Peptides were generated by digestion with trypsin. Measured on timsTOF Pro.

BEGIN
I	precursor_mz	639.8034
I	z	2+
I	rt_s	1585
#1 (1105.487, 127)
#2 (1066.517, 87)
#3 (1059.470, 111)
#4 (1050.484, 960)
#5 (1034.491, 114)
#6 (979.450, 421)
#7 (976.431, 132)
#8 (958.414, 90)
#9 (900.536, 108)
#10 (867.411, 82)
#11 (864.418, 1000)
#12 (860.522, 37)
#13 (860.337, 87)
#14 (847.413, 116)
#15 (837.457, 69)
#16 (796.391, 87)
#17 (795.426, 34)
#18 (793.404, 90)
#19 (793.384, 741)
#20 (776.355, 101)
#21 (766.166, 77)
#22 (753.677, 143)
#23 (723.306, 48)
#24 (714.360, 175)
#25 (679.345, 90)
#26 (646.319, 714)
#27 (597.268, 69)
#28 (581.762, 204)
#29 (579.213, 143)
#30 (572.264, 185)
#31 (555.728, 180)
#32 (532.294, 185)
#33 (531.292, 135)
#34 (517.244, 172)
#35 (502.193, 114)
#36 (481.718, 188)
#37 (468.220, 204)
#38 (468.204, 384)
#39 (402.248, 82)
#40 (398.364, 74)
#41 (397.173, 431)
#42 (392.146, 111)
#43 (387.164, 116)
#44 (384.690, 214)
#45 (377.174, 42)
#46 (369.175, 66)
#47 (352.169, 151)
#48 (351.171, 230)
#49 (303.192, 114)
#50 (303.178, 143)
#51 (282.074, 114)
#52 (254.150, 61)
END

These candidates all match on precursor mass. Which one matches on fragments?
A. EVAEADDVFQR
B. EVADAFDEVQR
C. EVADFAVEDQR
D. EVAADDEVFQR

Best fit: B

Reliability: 99%
Ion assignments: 303.178 is y2; 392.146 is internal-FDE; 397.173 is b4-H2O; 402.248 is y3; 468.204 is b5-H2O; 481.718 is y8-NH3(2+); 531.292 is y4; 646.319 is y5; 776.355 is y6-NH3; 793.384 is y6; 864.418 is y7; 958.414 is b9-H2O; 976.431 is b9; 979.450 is y8; 1050.484 is y9